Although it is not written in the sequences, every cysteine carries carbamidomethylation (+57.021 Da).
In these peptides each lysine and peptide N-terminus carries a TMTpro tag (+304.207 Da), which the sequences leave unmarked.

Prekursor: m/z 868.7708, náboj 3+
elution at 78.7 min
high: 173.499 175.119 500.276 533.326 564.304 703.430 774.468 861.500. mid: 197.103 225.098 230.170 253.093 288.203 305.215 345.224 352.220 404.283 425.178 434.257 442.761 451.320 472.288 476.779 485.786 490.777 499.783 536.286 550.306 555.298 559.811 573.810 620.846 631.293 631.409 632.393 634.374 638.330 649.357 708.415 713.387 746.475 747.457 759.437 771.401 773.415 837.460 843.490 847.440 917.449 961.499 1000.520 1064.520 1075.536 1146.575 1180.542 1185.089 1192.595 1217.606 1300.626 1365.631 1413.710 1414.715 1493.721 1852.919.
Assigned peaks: y1 175.12 | y2 288.20 | y4 536.29 | y8 1064.52 | b1 434.26 | b2 533.33 | b3 632.39 | b4 703.43 | b5 774.47 | b6 861.50 | b7^2 499.78 | b8^2 564.30 | b9^2 620.85 | b10^2 649.36 | b11^2 713.39 | y4-CH4SO 472.29 | y6-CH4SO 708.42 | y7-CH4SO 837.46 | y8-CH4SO 1000.52 | y11-CH4SO 1300.63 | y12-CH4SO 1413.71 | b6-H2O 843.49 | b7-H2O^2 490.78 | b8-H2O^2 555.30 | a5 746.48 | precursor-CH4SO^3 847.44 | int SH-CO 197.10 | int SH 225.10 | int ASHE 425.18 | tag ion 305.22 | y12-CH4SO M+1 1414.72
Proposed sequence: EVVAASHELGQDYEHVTM[Oxidation]LR
Confidence: 99%
Competing matches: none found
PTMs: oxidation on M18 | Formula: C106[13C]7H179N29[15N]2O37S | Error: -2.6 ppm | Bonds covered: 15 of 19 | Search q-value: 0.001 | Measured neutral mass: 2603.291 Da | Order not shown by the fragments: Y13-V16, T17-M18

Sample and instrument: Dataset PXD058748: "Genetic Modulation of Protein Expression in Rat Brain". In terms of species, the sample is from Rattus norvegicus. Experimental condition: material: whole brain. The peptides result from digestion with trypsin. Acquisition: HCD on Orbitrap Fusion.